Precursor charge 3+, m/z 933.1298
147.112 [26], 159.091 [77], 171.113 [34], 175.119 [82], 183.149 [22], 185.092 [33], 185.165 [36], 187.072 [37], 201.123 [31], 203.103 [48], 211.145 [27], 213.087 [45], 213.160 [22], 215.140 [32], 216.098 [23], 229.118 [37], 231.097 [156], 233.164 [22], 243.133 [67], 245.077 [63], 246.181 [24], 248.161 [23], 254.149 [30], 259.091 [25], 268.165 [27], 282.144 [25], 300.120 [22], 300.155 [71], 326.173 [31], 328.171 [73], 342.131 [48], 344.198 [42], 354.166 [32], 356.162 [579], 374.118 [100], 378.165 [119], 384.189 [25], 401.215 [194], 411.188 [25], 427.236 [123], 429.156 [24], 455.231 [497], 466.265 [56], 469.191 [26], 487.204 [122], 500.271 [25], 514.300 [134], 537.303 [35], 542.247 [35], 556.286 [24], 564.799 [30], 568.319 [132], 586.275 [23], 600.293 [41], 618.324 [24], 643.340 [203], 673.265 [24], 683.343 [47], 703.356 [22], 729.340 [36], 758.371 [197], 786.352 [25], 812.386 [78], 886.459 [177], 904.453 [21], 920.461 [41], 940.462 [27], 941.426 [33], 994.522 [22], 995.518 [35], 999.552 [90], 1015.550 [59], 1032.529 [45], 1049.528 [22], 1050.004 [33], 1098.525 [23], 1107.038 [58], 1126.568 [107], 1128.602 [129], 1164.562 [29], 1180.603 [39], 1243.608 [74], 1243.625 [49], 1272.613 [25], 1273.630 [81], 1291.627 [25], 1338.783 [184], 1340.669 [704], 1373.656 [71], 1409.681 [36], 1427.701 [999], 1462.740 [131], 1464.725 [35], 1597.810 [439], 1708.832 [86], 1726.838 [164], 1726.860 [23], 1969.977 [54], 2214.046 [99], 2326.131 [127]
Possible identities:
- C(cam)LVVLDEELEGISPDELKDELPER - 99%
Elemental formula: C120H197N29O45S
Monoisotopic mass: 2796.3739 Da
Bond coverage: 17 of 23
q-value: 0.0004
Order taken from the database: C1-V4, G11-I12, P22-E23
Ions assigned:
171.113 → int(GI)
175.119 → y1
183.149 → int(LP-CO)
185.092 → int(SP)
185.165 → int(LV-CO)
187.072 → int(EG)
201.123 → int(IS)
211.145 → int(LP)
213.087 → int(PD)
213.160 → int(LV)
215.140 → int(EL-CO)
229.118 → int(LD)
231.097 → int(EE-CO)
243.133 → int(EL)
245.077 → int(DE)
259.091 → int(EE)
282.144 → int(LEG-H2O)
300.120 → int(SPD)
300.155 → int(LEG)
342.131 → int(PDE)
374.118 → int(DEE)
384.189 → y3-NH3
401.215 → y3
487.204 → int(LDEE)
500.271 → y8(2+)
514.300 → y4
556.286 → y9-NH3(2+)
564.799 → y9(2+)
643.340 → y5
758.371 → y6
886.459 → y7
920.461 → y16(2+)
940.462 → b8-H2O
999.552 → y8
1049.528 → y18(2+)
1098.525 → y19-NH3(2+)
1107.038 → y19(2+)
1128.602 → y9
1243.608 → y10
1340.669 → y11
1409.681 → y12-H2O
1427.701 → y12
1597.810 → y14
1708.832 → y15-H2O
1726.860 → y15
2326.131 → y20

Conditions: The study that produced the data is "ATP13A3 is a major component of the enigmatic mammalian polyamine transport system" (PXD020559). Sample origin: Cricetulus griseus. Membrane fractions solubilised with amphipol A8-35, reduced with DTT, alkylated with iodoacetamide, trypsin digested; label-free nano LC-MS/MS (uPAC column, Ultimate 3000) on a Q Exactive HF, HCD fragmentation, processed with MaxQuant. The sample: strain: CHO cells; material: cells; extract: membrane fraction. The digest was prepared with trypsin. Instrument | Q Exactive HF. Note that fragments of known charge are reported as if singly charged.